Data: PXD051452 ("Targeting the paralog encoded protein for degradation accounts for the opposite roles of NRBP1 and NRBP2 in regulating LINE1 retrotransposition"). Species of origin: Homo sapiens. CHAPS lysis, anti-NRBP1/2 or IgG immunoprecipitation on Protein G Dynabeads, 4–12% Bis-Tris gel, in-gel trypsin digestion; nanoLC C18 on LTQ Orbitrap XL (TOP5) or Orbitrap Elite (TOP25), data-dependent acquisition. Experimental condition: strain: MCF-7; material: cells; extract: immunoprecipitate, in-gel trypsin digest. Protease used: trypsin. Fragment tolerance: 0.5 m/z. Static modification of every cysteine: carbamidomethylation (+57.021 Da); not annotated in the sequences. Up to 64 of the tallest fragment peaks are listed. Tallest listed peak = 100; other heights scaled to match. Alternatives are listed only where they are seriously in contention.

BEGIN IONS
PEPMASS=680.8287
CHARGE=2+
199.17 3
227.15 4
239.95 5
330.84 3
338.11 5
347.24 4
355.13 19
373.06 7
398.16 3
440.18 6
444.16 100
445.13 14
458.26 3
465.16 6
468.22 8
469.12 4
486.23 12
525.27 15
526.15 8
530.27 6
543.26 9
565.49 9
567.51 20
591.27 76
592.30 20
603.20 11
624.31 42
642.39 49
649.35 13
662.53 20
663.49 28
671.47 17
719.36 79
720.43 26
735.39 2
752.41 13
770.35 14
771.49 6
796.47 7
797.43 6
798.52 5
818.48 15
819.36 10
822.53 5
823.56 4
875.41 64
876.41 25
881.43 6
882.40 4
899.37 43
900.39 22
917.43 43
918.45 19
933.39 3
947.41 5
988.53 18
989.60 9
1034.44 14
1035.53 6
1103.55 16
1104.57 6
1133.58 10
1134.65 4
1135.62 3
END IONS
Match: [+42.0106]-SQDLGVQFPGDR
Posterior probability: 0.80
Also possible: another sequence or form (prob. 0.20)
Precursor neutral mass: 1359.643 Da
Peak assignments:
347.24 y3
444.16 y4
591.27 y5
719.36 y6
818.48 y7
875.41 y8
988.53 y9
1103.55 y10
373.06 b3
486.23 b4
543.26 b5
642.39 b6
770.35 b7
917.43 b8
239.95 b2-H2O
355.13 b3-H2O
468.22 b4-H2O
525.27 b5-H2O
624.31 b6-H2O
752.41 b7-H2O
899.37 b8-H2O
458.26 a4
445.13 y4 iso1
592.30 y5 iso1
720.43 y6 iso1
771.49 b7 iso1
819.36 y7 iso1
876.41 y8 iso1
918.45 b8 iso1
989.60 y9 iso1
1104.57 y10 iso1